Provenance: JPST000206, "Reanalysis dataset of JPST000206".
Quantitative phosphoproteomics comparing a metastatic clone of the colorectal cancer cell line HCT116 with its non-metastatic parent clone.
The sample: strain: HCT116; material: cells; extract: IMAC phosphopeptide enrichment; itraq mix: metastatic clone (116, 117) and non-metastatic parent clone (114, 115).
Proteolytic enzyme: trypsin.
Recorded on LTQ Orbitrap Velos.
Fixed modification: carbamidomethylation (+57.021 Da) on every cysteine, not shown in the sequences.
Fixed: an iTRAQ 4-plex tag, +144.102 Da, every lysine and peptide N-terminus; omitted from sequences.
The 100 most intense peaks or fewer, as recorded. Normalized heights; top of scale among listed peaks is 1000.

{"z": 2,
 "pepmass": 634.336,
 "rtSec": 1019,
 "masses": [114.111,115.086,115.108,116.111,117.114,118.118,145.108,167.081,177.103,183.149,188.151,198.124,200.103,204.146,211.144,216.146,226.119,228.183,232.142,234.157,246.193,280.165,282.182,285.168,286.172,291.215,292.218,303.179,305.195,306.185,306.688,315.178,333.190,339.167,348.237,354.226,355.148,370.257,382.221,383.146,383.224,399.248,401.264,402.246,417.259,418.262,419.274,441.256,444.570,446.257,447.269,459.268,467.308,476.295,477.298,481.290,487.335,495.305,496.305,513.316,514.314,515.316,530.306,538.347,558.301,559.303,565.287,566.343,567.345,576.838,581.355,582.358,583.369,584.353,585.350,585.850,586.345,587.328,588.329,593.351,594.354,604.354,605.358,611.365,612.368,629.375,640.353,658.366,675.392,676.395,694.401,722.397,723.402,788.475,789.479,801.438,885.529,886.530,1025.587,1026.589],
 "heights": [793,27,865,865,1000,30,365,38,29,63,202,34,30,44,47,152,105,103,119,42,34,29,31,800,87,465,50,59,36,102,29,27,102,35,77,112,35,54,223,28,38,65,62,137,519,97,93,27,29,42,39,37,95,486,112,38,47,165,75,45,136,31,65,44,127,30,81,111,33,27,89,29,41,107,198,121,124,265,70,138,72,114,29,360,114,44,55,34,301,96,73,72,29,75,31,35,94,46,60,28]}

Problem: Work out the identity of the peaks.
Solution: 291.215 y1, 348.237 y2, 419.274 y3, 788.475 y7, 885.529 y8, 216.146 b1, 383.146 b2, 401.264 y3-H2O, 402.246 y3-NH3, 530.306 y4-NH3, 285.168 b2-H3PO4, 382.221 b3-H3PO4, 481.290 b4-H3PO4, 188.151 a1, 355.148 a2, 585.350 p-H3PO4²⁺, 145.108 whole tag, 114.111 reporter, 115.108 reporter, 116.111 reporter, 117.114 reporter, 118.118 reporter isotope, 286.172 b2-H3PO4 isotope, 292.218 y1 isotope, 383.224 b3-H3PO4 isotope, 585.850 p-H3PO4²⁺ isotope, 789.479 y7 isotope, 886.530 y8 isotope

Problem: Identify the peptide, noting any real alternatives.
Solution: AS[Phospho]PVAAQAGK
Estimated confidence: 99%

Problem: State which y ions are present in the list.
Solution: y1, y2, y3, y7 and y8.

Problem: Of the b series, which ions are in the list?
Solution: b1 and b2.

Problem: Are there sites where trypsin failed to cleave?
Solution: There are none.

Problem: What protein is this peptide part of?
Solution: Succinate--CoA ligase [GDP-forming] subunit beta, mitochondrial (SUCLG2, Q96I99), residues 2 to 11.